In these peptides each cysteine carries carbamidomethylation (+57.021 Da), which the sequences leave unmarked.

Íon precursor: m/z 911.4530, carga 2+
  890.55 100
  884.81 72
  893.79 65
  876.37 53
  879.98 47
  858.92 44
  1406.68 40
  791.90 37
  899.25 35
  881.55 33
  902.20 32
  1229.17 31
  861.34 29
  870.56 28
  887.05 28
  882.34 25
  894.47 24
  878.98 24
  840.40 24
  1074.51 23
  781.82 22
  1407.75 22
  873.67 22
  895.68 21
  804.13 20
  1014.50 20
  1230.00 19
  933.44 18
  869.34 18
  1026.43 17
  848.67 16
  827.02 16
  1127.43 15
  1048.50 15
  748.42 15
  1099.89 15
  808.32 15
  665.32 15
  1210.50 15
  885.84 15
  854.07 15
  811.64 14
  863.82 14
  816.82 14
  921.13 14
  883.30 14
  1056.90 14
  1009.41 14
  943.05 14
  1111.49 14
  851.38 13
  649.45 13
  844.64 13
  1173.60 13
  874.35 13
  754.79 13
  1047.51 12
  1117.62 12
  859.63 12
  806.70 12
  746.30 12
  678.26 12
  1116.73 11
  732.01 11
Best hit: KTGEPVYN[Deamidated]AIVWQCR
P(correct): 90%
Mods: deamidation on N8
Formula: C81H124N22O24S
Calculated monoisotopic mass: 1820.8880 Da
Precursor mass error: +1.9 ppm
Explained intensity: 22%
Cleavages seen: 7 of 14
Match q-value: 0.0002
Source protein: Glycerol kinase (glpK, A0AAC9W3D5)
Residues: 92-106
Stretches of unproven order: K1-E4, P5-V6, W12-R15
Fragment ions:
mz,ion
649.45,y(4)
748.42,y(5)
861.34,y(6)
890.55,b(8)
902.20,parent-H2O 2+
1047.51,y(8)
1074.51,b(10)
1173.60,b(11)
1210.50,y(9)
1406.68,y(11)
1407.75,y(11) M+1

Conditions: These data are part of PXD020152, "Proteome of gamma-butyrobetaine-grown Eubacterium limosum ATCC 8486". Sample species: Eubacterium limosum. Experimental condition: strain: ATCC 8486; genome: CP019962.1; material: cells; treatment: gamma-butyrobetaine as growth substrate; dose: 50 mM; medium: defined anaerobic low salt medium. Proteins were subjected to digestion with trypsin. Instrument used: Orbitrap Fusion. Fragment masses are of low resolution, good to about 0.5 m/z.